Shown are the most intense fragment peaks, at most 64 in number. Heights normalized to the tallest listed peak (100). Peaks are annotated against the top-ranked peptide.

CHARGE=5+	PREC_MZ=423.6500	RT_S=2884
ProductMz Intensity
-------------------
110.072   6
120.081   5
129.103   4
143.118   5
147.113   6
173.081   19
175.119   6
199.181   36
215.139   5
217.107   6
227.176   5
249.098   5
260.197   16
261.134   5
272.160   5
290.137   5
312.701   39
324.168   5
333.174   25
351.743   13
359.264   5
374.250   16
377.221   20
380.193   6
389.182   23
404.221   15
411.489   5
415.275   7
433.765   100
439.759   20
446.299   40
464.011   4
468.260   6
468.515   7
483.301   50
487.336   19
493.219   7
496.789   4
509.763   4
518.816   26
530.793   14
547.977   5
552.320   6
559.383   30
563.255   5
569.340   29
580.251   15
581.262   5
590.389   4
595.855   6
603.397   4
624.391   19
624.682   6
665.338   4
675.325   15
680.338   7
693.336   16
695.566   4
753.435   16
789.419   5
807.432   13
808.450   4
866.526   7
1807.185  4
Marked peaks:
- immonium H, 110.072
- y1, 175.119
- a2, 199.181
- b2, 227.176
- int(VAT), 272.160
- y5^2, 312.701
- y3, 374.250
- y6^2, 377.221
- int(LEH), 380.193
- b7^2, 404.221
- y7^2, 433.765
- y8^2, 483.301
- y4, 487.336
- y9^2, 518.816
- b10-H2O^2, 530.793
- y10^2, 569.340
- y11-H2O^2, 595.855
- y5, 624.391
- y6, 753.435
- b7-H2O, 789.419
- b7, 807.432
- y7, 866.526
First choice: LIDLHTNVATAVLEHIKAR
Certainty: 0.90
Modifications: none
Theoretical neutral mass: 2113.2008 Da
Share of listed intensity explained: 54%
Protein match: Sec1 family domain-containing protein 1 (SCFD1, Q8WVM8)
Position in protein: 398-416
Observed mass: 2113.214 Da
Order not fixed by the main ion series: D3-N7, V8-A9, K17-A18

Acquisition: The sample derives from Homo sapiens. The enzyme used for digestion was trypsin. Tandem mass spectra were obtained by HCD.